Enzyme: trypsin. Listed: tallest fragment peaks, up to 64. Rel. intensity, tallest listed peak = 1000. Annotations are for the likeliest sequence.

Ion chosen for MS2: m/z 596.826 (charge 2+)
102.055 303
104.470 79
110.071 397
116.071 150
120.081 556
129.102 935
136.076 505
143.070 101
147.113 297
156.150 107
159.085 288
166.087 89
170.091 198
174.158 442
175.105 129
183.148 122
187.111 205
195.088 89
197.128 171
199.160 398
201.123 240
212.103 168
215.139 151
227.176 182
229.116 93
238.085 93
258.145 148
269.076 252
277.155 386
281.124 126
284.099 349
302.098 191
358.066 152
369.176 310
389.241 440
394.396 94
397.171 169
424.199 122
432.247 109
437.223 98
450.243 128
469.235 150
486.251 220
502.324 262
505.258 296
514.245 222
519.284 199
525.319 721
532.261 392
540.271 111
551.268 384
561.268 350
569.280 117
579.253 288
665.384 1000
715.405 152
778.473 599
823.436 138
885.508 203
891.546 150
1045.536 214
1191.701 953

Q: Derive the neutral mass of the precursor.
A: With 1.00728 as the proton mass, (m/z − 1.00728) × 2 = 1191.637 Da.

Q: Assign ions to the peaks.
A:
  147.113 y1 +K
  389.241 y3 +LE
  502.324 y4 +L
  665.384 y5 +Y
  778.473 y6 +L
  891.546 y7 +L
  302.098 b3 +EGD
  129.102 y1-H2O
  258.145 y2-H2O
  397.171 b4-H2O
  102.055 a1
  519.284 YLLE internal
  136.076 Imm-Y

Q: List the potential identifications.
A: EGDLLYLLEK
Est. probability: 0.99

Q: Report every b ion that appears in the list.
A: b3.

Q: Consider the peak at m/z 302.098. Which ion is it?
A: m/z 302.098 represents b3, namely the first 3 residues (EGD), charge 1+.